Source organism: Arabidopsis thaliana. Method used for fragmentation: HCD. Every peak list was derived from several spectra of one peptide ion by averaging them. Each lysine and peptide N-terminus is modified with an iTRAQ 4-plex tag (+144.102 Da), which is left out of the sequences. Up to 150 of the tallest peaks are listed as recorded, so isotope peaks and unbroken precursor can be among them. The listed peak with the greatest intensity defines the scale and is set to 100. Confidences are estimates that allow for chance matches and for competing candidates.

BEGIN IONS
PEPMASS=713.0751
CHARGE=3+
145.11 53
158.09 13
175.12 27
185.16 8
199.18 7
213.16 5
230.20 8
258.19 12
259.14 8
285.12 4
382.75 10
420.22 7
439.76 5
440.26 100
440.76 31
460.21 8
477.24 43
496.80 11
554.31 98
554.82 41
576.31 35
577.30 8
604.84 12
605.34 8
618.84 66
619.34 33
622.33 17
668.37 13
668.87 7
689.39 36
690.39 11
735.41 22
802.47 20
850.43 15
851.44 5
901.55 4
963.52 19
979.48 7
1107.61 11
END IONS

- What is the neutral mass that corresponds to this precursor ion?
  It comes to 2136.203 Da, via (m/z − 1.00728) × 3.

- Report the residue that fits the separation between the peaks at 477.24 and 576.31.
  It works out to 99.07, which fits valine (V) (residue mass 99.07).

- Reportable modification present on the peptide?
  None.

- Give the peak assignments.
  175.12 is y1, 420.22 is y4, 477.24 is y5, 576.31 is y6, 689.39 is y7, 802.47 is y8, 901.55 is y9, 258.19 is b1, 382.75 is b4(2+), 440.26 is b5(2+), 496.80 is b6(2+), 554.31 is b7(2+), 618.84 is b8(2+), 668.37 is b9(2+), 158.09 is y1-17, 259.14 is y2-17, 460.21 is y5-17, 230.20 is a1, 185.16 is internal-VI-28, 213.16 is internal-VI, 622.33 is internal-SFKD, 145.11 is whole tag, 440.76 is b5(2+) 13C, 554.82 is b7(2+) 13C, 577.30 is y6 13C, 619.34 is b8(2+) 13C, 668.87 is b9(2+) 13C, 690.39 is y7 13C

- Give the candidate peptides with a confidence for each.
  LSFKDIDEVILVGGSTR - high